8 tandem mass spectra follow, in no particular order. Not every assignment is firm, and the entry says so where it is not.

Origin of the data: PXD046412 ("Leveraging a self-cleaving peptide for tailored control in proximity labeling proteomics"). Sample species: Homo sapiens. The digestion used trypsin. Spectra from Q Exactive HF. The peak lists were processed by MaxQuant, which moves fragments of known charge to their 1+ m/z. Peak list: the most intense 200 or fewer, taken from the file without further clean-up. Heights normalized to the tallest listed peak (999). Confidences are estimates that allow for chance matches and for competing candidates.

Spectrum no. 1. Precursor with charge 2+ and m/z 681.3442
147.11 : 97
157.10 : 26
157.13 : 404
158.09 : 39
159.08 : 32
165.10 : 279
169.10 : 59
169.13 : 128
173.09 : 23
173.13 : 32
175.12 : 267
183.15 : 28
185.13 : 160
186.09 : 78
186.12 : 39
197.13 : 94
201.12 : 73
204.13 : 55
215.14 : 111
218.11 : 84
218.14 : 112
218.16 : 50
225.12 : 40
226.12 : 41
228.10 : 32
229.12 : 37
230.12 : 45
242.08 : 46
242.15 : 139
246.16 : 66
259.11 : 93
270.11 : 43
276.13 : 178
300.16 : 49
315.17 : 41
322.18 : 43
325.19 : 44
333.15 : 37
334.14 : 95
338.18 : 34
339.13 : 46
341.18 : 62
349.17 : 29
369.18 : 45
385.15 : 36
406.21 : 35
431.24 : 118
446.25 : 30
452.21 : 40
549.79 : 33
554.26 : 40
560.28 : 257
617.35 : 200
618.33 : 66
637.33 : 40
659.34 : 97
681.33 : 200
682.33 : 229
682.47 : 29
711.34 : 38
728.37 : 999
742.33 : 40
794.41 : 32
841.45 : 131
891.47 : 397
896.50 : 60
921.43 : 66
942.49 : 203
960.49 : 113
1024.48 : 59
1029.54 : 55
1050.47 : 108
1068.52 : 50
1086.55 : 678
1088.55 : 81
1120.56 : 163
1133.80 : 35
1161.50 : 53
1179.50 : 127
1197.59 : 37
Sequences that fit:
  FQGSTLPAEAANR | 99%
Peak identities:
mz,ion
158.09,y1-17
175.12,y1
259.11,b2-17
276.13,b2
333.15,b3
369.18,internal-PAEA
431.24,y4
560.28,y5
711.34,y7-17
728.37,y7
841.45,y8
942.49,y9
1029.54,y10
1086.55,y11
1197.59,y12-17

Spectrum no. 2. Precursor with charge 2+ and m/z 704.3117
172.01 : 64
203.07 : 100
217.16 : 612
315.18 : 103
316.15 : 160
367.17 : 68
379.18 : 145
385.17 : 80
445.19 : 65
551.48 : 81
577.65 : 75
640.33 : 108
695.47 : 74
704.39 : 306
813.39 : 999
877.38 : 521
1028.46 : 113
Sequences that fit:
  SDISQPASQDGM[+15.9949]R | 90%
Peak identities:
mz,ion
203.07,b2
315.18,y3-64
316.15,b3
379.18,y3
385.17,b4-18
813.39,y8-64
877.38,y8

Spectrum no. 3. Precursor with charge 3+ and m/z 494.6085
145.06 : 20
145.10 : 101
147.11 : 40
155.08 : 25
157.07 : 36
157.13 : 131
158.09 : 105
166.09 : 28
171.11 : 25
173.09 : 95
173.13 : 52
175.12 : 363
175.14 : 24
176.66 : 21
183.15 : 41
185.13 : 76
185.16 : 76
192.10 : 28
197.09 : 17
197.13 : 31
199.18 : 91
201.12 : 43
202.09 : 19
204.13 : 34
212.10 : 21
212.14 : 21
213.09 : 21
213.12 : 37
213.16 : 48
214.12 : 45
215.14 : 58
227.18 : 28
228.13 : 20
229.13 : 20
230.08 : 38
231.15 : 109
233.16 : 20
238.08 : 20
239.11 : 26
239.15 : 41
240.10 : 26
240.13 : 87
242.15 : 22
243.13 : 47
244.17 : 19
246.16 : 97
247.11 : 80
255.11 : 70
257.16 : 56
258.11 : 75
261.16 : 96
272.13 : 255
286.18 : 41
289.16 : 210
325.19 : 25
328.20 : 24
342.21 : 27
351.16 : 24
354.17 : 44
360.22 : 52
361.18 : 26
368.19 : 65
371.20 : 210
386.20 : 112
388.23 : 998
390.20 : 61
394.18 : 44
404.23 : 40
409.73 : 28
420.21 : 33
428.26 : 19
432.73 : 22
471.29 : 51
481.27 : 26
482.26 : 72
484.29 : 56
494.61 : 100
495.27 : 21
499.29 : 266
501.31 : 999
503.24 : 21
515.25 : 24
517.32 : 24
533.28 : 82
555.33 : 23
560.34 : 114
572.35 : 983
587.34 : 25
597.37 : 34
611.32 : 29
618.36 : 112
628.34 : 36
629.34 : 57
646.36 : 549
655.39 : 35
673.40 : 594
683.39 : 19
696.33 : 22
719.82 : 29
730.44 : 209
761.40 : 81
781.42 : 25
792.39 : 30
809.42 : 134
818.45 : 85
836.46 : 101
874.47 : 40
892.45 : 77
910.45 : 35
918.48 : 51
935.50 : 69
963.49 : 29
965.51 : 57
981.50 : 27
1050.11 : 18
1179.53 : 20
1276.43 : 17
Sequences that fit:
  KQEIFYTAIVNR | 99%
Peak identities:
mz,ion
145.10,internal-TA-28
155.08,internal-TA-18
157.13,internal-AI-28
158.09,y1-17
173.09,internal-TA
175.12,y1
185.13,internal-AI
185.16,internal-IV-28
213.16,internal-IV
214.12,internal-VN
215.14,internal-EI-28
239.15,b2-18
240.10,internal-QE-18
240.13,b2-17
243.13,internal-EI
257.16,b2
258.11,internal-QE
272.13,y2-17
286.18,internal-TAI
289.16,y2
328.20,y6-18^2
368.19,b3-18
386.20,b3
388.23,y3
390.20,internal-EIF
409.73,y7-18^2
471.29,a4
481.27,b4-18
482.26,b4-17
484.29,y4-17
494.61,p^3
499.29,b4
501.31,y4
555.33,y5-17
572.35,y5
618.36,a5
628.34,b5-18
646.36,b5
655.39,y6-18
673.40,y6
781.42,a6
792.39,b6-17
809.42,b6
818.45,y7-18
836.46,y7
892.45,b7-18
963.49,b8-18
965.51,y8-18
981.50,b8

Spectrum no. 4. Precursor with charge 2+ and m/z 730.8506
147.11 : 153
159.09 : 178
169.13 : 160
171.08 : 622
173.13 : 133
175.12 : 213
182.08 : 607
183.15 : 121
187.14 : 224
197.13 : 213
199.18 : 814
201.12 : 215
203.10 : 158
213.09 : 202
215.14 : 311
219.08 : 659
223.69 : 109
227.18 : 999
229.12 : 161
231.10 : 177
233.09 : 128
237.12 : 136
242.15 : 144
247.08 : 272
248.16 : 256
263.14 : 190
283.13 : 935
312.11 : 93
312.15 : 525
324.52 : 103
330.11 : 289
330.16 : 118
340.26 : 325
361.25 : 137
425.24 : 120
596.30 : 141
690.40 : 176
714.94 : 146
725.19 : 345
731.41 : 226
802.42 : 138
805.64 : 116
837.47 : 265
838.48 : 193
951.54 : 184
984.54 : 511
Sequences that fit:
  DMTEFFTDLITK | 99%
Peak identities:
mz,ion
147.11,y1
219.08,a2
247.08,b2
248.16,y2
312.15,internal-TDL-18
330.11,b3-18
330.16,internal-TDL
361.25,y3
690.40,y6
837.47,y7
984.54,y8

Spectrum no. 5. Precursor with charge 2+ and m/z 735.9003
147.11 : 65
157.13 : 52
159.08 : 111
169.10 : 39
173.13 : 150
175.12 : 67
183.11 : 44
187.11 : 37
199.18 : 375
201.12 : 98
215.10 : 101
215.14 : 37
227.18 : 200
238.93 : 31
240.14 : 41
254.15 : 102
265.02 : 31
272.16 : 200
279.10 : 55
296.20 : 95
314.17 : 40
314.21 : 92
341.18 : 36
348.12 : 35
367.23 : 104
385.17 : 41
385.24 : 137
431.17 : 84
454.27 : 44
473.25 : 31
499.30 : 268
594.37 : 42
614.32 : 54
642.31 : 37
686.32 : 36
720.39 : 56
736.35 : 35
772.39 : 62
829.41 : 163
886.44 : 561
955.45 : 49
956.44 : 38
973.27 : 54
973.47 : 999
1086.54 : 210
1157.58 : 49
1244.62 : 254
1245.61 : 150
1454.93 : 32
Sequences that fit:
  IISALSGGSADLGGPR | 99%
Peak identities:
mz,ion
159.08,internal-SA
173.13,internal-IS-28
175.12,y1
183.11,internal-IS-18
199.18,a2
201.12,internal-IS
227.18,b2
254.15,internal-ISA-18
272.16,internal-ISA
296.20,b3-18
314.21,b3
367.23,b4-18
385.24,b4
499.30,y5
614.32,y6
772.39,y8
829.41,y9
886.44,y10
955.45,y11-18
956.44,y11-17
973.47,y11
1086.54,y12
1157.58,y13
1244.62,y14

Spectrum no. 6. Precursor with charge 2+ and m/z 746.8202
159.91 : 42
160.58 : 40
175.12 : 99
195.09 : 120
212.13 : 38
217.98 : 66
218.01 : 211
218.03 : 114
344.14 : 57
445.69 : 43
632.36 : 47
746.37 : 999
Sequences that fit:
  GHESEDSM[+15.9949]STLAGR | 60%
Peak identities:
mz,ion
175.12,y1
195.09,b2

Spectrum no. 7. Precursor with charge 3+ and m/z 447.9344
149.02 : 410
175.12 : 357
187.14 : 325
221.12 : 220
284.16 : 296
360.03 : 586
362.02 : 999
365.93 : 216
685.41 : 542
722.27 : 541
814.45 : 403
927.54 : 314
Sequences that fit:
  LSTLIEFLLHR | 90%
Peak identities:
mz,ion
175.12,y1
284.16,b3-18
685.41,y5
814.45,y6
927.54,y7

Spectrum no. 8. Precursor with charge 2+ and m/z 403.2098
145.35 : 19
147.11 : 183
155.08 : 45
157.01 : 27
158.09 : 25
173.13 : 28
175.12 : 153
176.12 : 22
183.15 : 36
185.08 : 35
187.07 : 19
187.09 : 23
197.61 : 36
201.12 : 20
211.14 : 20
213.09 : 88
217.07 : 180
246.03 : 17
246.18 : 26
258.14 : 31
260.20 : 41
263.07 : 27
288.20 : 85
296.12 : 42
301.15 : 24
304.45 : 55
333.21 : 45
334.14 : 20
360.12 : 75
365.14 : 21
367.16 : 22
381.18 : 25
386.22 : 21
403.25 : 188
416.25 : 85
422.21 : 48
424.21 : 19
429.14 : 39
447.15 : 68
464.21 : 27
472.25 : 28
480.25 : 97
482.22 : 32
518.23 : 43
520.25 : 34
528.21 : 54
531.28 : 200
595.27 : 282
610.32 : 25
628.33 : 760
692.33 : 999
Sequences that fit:
  LPDM[+15.9949]SVK | 99%
Peak identities:
mz,ion
147.11,y1
183.15,a2
211.14,b2
246.18,y2
333.21,y3
334.14,internal-M[+15.9949]SV
360.12,internal-PDM[+15.9949]
447.15,internal-PDM[+15.9949]S
480.25,y4
531.28,y5-64
595.27,y5
628.33,y6-64
692.33,y6